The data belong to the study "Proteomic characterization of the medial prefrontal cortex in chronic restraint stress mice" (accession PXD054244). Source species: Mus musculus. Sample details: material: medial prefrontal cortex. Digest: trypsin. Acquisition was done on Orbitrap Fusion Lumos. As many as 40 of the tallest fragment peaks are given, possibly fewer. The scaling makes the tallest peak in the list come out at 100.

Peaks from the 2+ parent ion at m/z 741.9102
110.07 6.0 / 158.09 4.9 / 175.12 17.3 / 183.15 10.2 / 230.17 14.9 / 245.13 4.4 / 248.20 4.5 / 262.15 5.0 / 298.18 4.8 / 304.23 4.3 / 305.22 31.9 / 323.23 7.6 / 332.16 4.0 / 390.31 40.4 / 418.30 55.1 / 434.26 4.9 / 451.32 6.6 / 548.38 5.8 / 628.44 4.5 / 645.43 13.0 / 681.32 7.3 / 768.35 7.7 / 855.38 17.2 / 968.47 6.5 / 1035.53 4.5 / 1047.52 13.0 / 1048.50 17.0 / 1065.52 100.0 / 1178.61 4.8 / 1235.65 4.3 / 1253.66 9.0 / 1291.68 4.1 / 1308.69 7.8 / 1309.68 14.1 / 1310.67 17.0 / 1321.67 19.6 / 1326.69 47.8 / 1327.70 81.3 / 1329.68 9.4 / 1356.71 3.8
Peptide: [+304.2071]-LPISSGSTSSSR (very strong, 99%)
PTMs: a TMTpro tag on the N-terminus | Calculated monoisotopic mass: 1481.8010 Da | Backbone bonds with an ion: 7 of 11 | Organism: Mus musculus | Measured neutral mass: 1481.806 Da | Order not shown by the fragments: G6-S10
Fragment matches: 158.09 [y1-NH3]; 175.12 [y1]; 245.13 [y2-NH3]; 262.15 [y2]; 298.18 [int PIS]; 305.22 [intact tag]; 332.16 [y3-NH3]; 390.31 [a1]; 418.30 [b1]; 628.44 [b3]; 681.32 [y7]; 768.35 [y8]; 855.38 [y9]; 968.47 [y10]; 1047.52 [y11-H2O]; 1048.50 [y11-NH3]; 1065.52 [y11]; 1308.69 [b11]